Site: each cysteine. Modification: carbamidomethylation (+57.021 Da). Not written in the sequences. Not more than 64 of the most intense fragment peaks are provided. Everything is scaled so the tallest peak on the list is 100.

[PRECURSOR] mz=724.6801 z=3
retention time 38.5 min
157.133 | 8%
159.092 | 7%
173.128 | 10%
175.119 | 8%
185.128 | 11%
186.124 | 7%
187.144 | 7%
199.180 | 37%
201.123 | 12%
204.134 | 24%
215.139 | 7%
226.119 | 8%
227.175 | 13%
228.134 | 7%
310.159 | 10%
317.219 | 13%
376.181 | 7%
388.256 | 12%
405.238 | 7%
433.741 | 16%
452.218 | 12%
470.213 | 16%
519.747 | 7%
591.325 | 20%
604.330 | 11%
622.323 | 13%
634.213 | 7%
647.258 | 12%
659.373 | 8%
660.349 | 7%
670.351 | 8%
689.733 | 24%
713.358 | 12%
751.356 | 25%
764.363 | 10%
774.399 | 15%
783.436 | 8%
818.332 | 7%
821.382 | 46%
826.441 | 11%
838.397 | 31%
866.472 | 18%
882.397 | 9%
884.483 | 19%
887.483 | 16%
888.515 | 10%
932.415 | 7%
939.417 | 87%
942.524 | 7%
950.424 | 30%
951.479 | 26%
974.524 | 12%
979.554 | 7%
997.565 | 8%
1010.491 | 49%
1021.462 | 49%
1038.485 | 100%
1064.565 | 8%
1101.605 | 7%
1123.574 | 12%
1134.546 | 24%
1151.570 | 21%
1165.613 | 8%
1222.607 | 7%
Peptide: RSSFICMGVIAEGCSEAIGK
How sure: 99%
Modifications: only the fixed ones
Molecular formula: C90H150N26O30S3
Bonds covered: 13 of 19
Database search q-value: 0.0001
Fragment ions: 157.133 is internal IA-CO; 185.128 is internal IA; 186.124 is y2-H2O; 204.134 is y2; 317.219 is y3; 376.181 is b6²⁺; 388.256 is y4; 470.213 is b8²⁺; 519.747 is b9²⁺; 591.325 is b5; 604.330 is y6; 751.356 is b6; 764.363 is y7; 821.382 is y8; 882.397 is b7; 932.415 is y9-H2O; 939.417 is b8; 950.424 is y9; 1010.491 is a9; 1021.462 is y10; 1038.485 is b9; 1123.574 is a10; 1134.546 is y11; 1151.570 is b10; 1222.607 is b11
Likely co-fragmented peptide: LIPNKTAGTLTIIDTGIGM[+15.9949]TK (3+, m/z 725.41): 227.175 is b2; 452.218 is y4; 622.323 is y6; 838.397 is y8; 951.479 is y9; 1064.565 is y10; 1165.613 is y11

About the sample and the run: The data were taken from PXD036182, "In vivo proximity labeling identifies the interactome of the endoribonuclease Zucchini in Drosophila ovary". The material is from Drosophila melanogaster. Sample conditions: material: ovary; genotype: transgenic Zucchini-TurboID; treatment: bait: Zucchini-TurboID; extract: streptavidin-enriched biotinylated peptides. Digestion of the proteins employed trypsin. Setup: Orbitrap Eclipse, HCD.